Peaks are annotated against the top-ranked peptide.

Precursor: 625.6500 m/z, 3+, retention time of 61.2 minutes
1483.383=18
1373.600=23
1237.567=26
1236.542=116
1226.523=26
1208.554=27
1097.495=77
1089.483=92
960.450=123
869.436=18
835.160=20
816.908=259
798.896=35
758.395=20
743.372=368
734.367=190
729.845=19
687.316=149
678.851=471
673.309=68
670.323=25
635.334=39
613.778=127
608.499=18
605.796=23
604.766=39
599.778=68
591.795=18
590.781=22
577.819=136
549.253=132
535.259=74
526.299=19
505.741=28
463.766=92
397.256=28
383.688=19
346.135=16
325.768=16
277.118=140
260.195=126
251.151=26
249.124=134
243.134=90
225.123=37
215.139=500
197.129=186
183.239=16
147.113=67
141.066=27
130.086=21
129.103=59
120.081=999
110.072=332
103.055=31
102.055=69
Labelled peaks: y1 +K at 147.11, y2 +I at 260.20, y3 +H at 397.26, y4 +E at 526.30, y7++ +RIM at 463.77, y9++ +LD at 577.82, y10++ +D at 635.33, y11++ +S at 678.85, y12++ +E at 743.37, y13++ +F at 816.91, b2 +EL at 243.13, y1-H2O at 129.10, y1-NH3 at 130.09, y12-H2O++ at 734.37, b2-H2O at 225.12, a1 at 102.06, a2 at 215.14, int FE-CO at 249.12, int HI at 251.15, int FE at 277.12, Imm-H at 110.07, Imm-F at 120.08
What it could be:
1. ELFESDLDRIMEHIK, high, 99%
Mods: none
Theoretical neutral mass: 1873.9244 Da
Protein: Dimethylglycine dehydrogenase, mitochondrial (DMGDH, Q9UI17)
Organism: Homo sapiens
Neutral mass: 1873.928 Da
Stretches of unproven order: E1-L2, L7-D8, R9-M11

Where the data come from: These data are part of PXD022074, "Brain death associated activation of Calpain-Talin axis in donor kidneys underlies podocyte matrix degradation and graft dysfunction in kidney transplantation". In terms of species, the sample is from Homo sapiens. Sample details: run type: fraction series; material: kidney cortex biopsy, pooled; fraction: gel slice 08. Protease: trypsin. Source instrument: Q Exactive HF.